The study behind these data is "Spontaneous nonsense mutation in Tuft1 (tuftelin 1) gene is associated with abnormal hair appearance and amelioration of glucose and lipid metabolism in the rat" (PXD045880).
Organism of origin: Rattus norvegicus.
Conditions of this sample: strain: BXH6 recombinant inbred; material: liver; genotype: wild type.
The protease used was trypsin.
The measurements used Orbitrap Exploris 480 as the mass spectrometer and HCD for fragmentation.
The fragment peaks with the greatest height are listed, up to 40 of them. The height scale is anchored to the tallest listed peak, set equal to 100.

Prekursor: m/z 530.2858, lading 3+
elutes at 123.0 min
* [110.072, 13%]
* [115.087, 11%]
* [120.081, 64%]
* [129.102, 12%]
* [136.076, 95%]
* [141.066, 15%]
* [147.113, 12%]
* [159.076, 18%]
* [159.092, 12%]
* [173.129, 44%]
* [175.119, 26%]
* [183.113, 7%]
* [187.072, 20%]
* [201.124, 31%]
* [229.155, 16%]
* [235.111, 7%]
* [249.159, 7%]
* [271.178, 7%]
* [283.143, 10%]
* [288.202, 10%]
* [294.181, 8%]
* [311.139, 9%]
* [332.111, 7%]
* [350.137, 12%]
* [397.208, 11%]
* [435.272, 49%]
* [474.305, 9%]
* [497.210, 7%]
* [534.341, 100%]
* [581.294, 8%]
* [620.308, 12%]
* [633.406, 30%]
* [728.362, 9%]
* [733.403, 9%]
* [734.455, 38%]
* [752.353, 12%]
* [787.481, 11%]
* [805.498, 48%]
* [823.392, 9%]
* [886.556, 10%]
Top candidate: ADYFSTVATVVFLR
ID confidence: very strong
Modified residues: none
Molecular formula: C75H113N17O21
Error: +3.7 ppm
Intensity explained: 77%
Protein: Replication protein A subunit (Rpa1, Q7TP21)
Position in protein: 517-530
Neutral mass: 1587.836 Da
Order taken from the database: A1-D2, S5-V7
Explained peaks:
534.341  y4
136.076  imm(Y)
120.081  imm(F)
435.272  y3
805.498  y7
173.129  internal TV-28
734.455  y6
201.124  internal TV
633.406  y5
175.119  y1
187.072  b2
159.076  a2
350.137  b3
787.481  y7-18
288.202  y2
283.143  internal YF-28
886.556  y8-18
311.139  internal YF
497.210  b4
183.113  internal TV-18
271.178  y2-17